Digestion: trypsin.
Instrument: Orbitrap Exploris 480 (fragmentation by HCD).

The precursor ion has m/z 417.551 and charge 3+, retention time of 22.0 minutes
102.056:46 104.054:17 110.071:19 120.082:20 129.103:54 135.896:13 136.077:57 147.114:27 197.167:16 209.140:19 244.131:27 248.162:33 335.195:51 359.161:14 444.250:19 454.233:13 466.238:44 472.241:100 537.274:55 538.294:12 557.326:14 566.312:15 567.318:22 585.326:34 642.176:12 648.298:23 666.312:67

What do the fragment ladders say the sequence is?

Precursor at m/z 417.551 and 3+, hence neutral mass 1249.631 Da.

y-ion ladder, read starting at the C-terminus, from H2O plus a proton (19.018):
y1 147.114: +128.096 = K
y2 248.162: +101.048 = T
y3 335.195: +87.033 = S
y4 466.238: +131.043 = M
y5 537.274: +71.036 = A
y6 666.312: +129.038 = E
From the last y ion to the whole peptide (MH+): 584.33 = a stretch that the mass alone does not identify

b-ion ladder, read starting at the N-terminus, from a single proton (1.007):
b2 244.131: +243.124 = possibly D + K, or R + S (order not shown)
b3 359.161: +115.030 = D
b4 472.241: +113.080 = L/I
b5 585.326: +113.085 = L/I

Sequence with mass gaps: <243.124>DLLEAMSTK. Leu and Ile weigh the same, so both are written L.

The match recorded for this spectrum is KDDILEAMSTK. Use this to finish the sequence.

243.124 = KD (calculated 243.122)
Peptide mass: 1249.622 Da (calculated).

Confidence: almost certain, 99%
Labelled peaks: 147.114 [y1]; 248.162 [y2]; 335.195 [y3]; 466.238 [y4]; 537.274 [y5]; 666.312 [y6]; 244.131 [b2]; 359.161 [b3]; 472.241 [b4]; 585.326 [b5]; 129.103 [y1-H2O]; 454.233 [b4-H2O]; 567.318 [b5-H2O]; 444.250 [a4]; 102.056 [imm E]; 104.054 [imm M]